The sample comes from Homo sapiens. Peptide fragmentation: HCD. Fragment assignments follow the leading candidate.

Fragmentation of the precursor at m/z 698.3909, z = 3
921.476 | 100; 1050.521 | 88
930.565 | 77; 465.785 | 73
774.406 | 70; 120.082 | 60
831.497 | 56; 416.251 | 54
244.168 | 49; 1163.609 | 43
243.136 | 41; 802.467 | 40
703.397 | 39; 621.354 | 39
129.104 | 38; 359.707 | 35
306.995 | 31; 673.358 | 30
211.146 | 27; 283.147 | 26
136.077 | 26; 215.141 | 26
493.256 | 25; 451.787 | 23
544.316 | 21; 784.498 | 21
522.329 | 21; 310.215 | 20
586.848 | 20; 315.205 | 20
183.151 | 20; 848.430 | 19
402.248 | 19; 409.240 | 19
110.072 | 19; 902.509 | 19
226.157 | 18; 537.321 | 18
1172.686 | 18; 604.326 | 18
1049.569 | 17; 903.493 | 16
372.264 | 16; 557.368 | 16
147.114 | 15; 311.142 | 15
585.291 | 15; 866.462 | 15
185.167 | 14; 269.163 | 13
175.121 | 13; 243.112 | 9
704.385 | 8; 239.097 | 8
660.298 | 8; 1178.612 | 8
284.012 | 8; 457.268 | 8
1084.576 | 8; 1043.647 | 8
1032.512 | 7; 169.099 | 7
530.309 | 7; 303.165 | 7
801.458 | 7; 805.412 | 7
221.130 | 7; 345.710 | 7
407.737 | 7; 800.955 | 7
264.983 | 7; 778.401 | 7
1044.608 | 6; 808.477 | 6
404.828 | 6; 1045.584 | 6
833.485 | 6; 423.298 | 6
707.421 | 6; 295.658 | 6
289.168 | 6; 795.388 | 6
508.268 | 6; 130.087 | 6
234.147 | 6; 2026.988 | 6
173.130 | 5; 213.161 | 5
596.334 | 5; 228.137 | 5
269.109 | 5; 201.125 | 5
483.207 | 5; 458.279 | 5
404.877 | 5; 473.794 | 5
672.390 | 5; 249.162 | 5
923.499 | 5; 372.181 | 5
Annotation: 147.114 (y1 +K), 244.168 (y2 +P), 315.205 (y3 +A), 416.251 (y4 +T), 544.316 (y5 +Q), 673.358 (y6 +E), 774.406 (y7 +T), 921.476 (y8 +F), 1050.521 (y9 +E), 1163.609 (y10 +I), 508.268 (b4), 621.354 (b5 +L), 359.707 (b6²⁺ +P), 831.497 (b7 +L), 930.565 (b8 +V), 465.785 (b8²⁺), 1043.647 (b9 +I), 522.329 (b9²⁺), 1172.686 (b10 +E), 586.848 (b10²⁺), 129.104 (y1-H2O), 130.087 (y1-NH3), 226.157 (y2-H2O), 1032.512 (y9-H2O), 604.326 (b5-NH3), 407.737 (b7-NH3²⁺), 457.268 (b8-NH3²⁺), 169.099 (int AP), 183.151 (int LP-CO), 185.167 (int LV-CO), 211.146 (int LP), 213.161 (int LV), 215.141 (int IE-CO), 243.112 (int NQ), 243.136 (int IE), 310.215 (int PLV), 423.298 (int LPLV), 493.256 (int HNQL), 110.072 (H immonium), 120.082 (F immonium)
Candidate sequences: {"KHNQLPLVIEFTEQTAPK": "almost certain, 99%"}
PTMs: none
Molecular formula: C95H153N25O28
Theoretical neutral mass: 2092.1317 Da
Precursor mass error: +9.2 ppm
Matched intensity: 64%
Bond coverage: 14 of 17
Protein's organism: Homo sapiens
Stretches of unproven order: K1-Q4